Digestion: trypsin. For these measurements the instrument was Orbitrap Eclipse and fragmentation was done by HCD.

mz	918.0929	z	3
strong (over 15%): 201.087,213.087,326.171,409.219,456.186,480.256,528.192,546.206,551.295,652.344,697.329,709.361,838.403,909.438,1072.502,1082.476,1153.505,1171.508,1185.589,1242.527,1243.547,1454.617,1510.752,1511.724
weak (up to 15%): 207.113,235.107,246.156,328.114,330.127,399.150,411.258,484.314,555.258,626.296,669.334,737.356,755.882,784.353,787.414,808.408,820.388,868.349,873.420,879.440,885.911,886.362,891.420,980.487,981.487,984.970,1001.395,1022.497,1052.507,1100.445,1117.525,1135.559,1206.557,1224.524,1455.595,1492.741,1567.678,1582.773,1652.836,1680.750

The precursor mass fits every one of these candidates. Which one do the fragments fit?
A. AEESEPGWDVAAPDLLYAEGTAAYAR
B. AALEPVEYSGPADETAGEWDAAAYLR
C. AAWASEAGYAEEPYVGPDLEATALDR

Option A: AEESEPGWDVAAPDLLYAEGTAAYAR. The b and y ion matches total 24 for A, 4 for B and 0 for C.

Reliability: 0.99
Annotated peaks: 246.16 y2 | 409.22 y3 | 480.26 y4 | 551.30 y5 | 652.34 y6 | 709.36 y7 | 838.40 y8 | 909.44 y9 | 1072.50 y10 | 1185.59 y11 | 1510.75 y14 | 755.88 y14²⁺ | 1652.84 y16 | 201.09 b2 | 330.13 b3 | 546.21 b5 | 886.36 b8 | 1001.40 b9 | 1100.45 b10 | 1171.51 b11 | 1242.53 b12 | 1454.62 b14 | 1567.68 b15 | 1680.75 b16 | 820.39 y8-H2O | 891.42 y9-H2O | 1492.74 y14-H2O | 399.15 b4-H2O | 528.19 b5-H2O | 868.35 b8-H2O | 1224.52 b12-H2O | 207.11 internal YA-CO | 213.09 internal PD | 235.11 internal YA | 326.17 internal PDL | 456.19 internal PGWD | 555.26 internal PGWDV | 626.30 internal PGWDVA